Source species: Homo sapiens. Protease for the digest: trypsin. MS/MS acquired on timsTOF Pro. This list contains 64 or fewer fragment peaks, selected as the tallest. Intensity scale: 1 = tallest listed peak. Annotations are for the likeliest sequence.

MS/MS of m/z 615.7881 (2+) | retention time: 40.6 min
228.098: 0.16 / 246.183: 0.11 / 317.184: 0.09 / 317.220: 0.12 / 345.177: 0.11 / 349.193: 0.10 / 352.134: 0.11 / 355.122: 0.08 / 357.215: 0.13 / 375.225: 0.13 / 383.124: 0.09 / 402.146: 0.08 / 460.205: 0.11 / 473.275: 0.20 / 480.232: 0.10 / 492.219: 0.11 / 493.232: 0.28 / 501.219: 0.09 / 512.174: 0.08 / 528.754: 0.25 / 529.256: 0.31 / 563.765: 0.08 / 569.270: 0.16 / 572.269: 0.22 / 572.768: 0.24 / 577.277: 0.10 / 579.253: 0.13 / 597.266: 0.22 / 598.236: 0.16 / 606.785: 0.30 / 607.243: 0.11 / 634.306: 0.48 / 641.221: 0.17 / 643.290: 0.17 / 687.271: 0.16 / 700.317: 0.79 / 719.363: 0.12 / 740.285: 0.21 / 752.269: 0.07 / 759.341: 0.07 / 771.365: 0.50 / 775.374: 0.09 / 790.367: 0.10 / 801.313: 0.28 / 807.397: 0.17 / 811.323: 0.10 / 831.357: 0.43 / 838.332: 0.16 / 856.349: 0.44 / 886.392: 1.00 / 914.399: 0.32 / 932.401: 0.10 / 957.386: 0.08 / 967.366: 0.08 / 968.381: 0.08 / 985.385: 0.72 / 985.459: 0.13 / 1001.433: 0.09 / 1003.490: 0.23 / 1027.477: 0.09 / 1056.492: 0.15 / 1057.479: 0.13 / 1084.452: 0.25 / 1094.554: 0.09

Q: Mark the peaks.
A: 228.10 b3-18, 246.18 y2, 317.18 a4, 345.18 b4, 357.22 y3-18, 375.23 y3, 460.21 b5, 493.23 y9(2+), 528.75 y10(2+), 529.26 y10(2+) 13C, 569.27 a6, 572.27 y11(2+), 572.77 y11(2+) 13C, 577.28 y5, 579.25 b6-18, 597.27 b6, 606.79 precursor-18(2+), 634.31 y6, 771.37 y7, 838.33 b9-18, 856.35 b9, 886.39 y8, 957.39 a10, 967.37 b10-18, 985.39 b10, 985.46 y9, 1056.49 y10, 1084.45 b11

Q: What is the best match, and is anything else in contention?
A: SSAVDHGSDEVK (prob. 0.99)

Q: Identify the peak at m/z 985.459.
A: The ion y9 accounts for m/z 985.459: the last 9 residues (VDHGSDEVK), charge 1+.

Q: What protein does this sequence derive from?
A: T-complex protein 1 subunit beta (CCT2, P78371), residues 143 to 154.

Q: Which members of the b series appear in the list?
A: b4, b5, b6, b9, b10 and b11.